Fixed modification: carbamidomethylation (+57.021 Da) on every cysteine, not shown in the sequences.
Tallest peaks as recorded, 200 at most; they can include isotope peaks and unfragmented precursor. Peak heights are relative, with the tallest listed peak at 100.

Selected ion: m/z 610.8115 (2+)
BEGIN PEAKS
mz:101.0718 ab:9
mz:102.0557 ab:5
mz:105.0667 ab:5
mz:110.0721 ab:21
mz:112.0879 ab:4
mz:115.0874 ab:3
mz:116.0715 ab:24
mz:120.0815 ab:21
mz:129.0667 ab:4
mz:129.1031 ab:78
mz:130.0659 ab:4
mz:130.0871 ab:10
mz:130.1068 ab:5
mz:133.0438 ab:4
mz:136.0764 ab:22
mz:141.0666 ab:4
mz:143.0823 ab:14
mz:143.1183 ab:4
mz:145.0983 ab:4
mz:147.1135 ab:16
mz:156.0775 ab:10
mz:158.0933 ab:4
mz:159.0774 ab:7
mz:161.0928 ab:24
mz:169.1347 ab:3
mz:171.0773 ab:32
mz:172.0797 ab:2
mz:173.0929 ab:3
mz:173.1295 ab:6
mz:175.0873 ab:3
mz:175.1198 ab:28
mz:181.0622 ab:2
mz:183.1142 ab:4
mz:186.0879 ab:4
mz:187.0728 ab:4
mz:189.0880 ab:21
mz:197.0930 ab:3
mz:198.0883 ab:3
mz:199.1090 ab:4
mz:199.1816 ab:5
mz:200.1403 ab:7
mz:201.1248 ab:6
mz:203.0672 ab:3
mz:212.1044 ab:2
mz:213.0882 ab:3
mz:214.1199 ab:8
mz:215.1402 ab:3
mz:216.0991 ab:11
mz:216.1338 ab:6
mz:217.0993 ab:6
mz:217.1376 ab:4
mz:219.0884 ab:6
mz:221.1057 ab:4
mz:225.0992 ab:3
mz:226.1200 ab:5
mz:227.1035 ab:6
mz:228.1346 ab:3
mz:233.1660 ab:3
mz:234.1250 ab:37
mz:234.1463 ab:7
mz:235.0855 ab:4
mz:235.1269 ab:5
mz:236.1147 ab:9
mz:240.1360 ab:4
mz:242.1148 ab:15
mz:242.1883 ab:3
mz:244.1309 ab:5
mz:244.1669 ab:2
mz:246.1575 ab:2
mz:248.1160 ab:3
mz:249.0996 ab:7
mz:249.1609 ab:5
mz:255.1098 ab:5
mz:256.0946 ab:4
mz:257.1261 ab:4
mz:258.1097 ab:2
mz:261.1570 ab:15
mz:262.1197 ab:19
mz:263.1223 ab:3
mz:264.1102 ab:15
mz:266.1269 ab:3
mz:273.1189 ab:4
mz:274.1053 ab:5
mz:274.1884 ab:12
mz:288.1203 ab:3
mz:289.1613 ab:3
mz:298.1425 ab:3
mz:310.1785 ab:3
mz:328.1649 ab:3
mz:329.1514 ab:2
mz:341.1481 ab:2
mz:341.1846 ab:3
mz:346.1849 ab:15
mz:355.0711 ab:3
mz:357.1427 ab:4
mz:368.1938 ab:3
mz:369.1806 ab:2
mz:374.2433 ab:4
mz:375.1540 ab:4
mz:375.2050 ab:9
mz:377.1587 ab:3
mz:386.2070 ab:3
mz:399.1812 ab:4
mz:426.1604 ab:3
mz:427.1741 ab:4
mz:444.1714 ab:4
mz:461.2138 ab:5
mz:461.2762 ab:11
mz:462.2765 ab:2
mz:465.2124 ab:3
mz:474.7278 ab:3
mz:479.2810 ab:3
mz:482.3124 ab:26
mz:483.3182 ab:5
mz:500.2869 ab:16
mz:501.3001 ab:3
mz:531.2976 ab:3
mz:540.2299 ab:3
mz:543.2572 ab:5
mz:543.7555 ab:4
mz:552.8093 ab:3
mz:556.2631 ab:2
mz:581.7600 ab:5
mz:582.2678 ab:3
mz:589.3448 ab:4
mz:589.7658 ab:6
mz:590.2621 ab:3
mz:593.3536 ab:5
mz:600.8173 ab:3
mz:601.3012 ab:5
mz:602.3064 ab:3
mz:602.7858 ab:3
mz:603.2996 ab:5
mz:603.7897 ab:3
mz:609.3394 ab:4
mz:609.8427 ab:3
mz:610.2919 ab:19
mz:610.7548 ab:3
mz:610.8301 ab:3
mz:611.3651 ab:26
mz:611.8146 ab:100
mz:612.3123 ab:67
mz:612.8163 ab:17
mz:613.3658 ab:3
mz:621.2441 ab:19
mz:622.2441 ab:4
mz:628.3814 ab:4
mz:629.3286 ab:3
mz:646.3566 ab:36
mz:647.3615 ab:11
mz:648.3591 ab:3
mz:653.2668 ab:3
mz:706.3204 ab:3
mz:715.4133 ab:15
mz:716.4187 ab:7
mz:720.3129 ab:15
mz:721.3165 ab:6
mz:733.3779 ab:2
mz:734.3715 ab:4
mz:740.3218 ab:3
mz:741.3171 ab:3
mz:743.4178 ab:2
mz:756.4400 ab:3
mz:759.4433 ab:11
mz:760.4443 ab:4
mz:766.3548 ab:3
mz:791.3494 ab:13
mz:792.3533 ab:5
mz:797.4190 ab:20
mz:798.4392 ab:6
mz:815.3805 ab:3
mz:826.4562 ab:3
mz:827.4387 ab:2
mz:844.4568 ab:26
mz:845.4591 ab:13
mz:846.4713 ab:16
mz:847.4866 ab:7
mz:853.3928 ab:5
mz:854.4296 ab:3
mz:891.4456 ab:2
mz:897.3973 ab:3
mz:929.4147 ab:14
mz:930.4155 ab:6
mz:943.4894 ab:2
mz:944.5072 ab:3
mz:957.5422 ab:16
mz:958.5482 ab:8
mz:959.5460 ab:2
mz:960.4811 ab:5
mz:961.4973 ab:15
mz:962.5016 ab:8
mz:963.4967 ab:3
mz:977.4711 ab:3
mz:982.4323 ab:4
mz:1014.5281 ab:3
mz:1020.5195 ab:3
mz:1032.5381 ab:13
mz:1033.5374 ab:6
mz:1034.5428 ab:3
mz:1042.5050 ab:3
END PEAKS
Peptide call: STAN[Deamidated]SIGQSLNK
Probability: 0.99
Elemental formula: C49H85N15O21
Error: +3.3 ppm
Share of listed intensity explained: 27%
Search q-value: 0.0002
Matched peaks:
101.07  imm(Q)
129.10  y1-H2O
130.09  y1-NH3
130.11  y1-H2O 13C
147.11  y1
161.09  a2
171.08  b2-H2O
172.08  b2-H2O 13C
189.09  b2
242.11  b3-H2O
244.13  y2-NH3
255.11  internal-GQS-H2O
256.09  internal-AN[Deamidated]S-H2O
261.16  y2
273.12  internal-GQS
274.11  internal-AN[Deamidated]S
288.12  internal-TAN[Deamidated]
357.14  b4-H2O
374.24  y3
375.15  b4
386.21  internal-SIGQ
444.17  b5-H2O
461.28  y4
462.28  y4 13C
629.33  y6-NH3
646.36  y6
647.36  y6 13C
648.36  y6 13C2
759.44  y7
760.44  y7 13C
846.47  y8
943.49  y9-H2O
960.48  b10
961.50  y9
962.50  y9 13C
963.50  y9 13C2
1014.53  y10-H2O
1032.54  y10
1033.54  y10 13C
1034.54  y10 13C2

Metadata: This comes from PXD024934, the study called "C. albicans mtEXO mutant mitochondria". Species: Candida albicans. Isolated mitochondria; filter-aided sample preparation with trypsin digestion on 30 kDa spin filters; LC-MS/MS on an LTQ Orbitrap Elite. Recorded for this sample: material: isolated mitochondria; extract: FASP trypsin digest. Protein digestion was performed with trypsin. Instrument used: LTQ Orbitrap Elite. Fragmentation used: HCD.